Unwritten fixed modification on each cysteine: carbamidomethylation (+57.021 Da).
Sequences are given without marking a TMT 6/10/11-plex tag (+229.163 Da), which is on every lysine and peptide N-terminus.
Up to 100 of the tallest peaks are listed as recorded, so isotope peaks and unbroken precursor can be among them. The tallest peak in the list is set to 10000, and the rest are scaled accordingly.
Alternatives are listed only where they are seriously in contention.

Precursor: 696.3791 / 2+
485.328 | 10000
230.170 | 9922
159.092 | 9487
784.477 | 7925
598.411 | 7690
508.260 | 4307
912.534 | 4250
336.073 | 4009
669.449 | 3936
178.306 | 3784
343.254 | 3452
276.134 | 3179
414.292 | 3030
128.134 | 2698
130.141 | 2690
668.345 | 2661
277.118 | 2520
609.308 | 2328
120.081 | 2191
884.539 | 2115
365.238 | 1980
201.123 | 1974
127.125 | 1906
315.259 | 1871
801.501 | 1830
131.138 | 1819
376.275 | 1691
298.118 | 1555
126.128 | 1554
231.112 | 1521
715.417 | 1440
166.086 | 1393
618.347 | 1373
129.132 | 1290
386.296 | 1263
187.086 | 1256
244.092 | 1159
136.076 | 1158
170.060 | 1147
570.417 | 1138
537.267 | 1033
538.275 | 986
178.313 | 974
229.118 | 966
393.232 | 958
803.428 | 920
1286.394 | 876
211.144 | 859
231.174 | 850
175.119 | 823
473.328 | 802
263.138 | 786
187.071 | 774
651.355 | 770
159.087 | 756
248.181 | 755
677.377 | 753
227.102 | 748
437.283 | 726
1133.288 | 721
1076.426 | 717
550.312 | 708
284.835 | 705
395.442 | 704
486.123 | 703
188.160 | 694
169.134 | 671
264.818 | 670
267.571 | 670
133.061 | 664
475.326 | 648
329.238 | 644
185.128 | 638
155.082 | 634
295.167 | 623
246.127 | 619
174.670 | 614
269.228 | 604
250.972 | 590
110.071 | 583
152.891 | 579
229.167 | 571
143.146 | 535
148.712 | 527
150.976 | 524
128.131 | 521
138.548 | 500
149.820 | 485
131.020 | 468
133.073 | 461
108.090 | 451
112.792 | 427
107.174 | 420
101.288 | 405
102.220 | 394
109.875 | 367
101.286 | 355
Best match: LAALADQWQF (firm)
Formula: C63[13C]4H99N14[15N]O17
Monoisotopic mass: 1390.7448 Da
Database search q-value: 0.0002
From protein: Spectrin alpha chain, non-erythrocytic 1 (Sptan1, P16546)
Residues: 1633-1642
Measured neutral mass: 1390.744 Da
Termini: one end was not made by the enzyme
Residues the ladder does not order: W8-Q9
Identified fragments: 120.081 -> Imm-F, 126.128 -> reporter, 127.125 -> reporter, 128.131 -> reporter, 128.134 -> reporter, 129.132 -> reporter, 130.141 -> reporter, 131.138 -> reporter, 159.092 -> Imm-W, 166.086 -> y1, 185.128 -> internal-AL, 187.071 -> internal-AD, 230.170 -> cleaved tag, 231.174 -> cleaved tag isotope, 244.092 -> internal-DQ, 276.134 -> y2-H2O, 277.118 -> y2-NH3, 315.259 -> a1, 343.254 -> b1, 386.296 -> a2, 414.292 -> b2, 485.328 -> b3, 570.417 -> a4, 598.411 -> b4, 669.449 -> b5, 784.477 -> b6, 884.539 -> a7, 912.534 -> b7

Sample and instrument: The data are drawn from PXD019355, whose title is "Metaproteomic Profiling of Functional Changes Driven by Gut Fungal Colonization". The analysed material came from Mus musculus. Experimental condition: material: jejunal tissue. Proteins were subjected to digestion with trypsin. Spectra were recorded on Orbitrap Fusion Lumos using HCD fragmentation.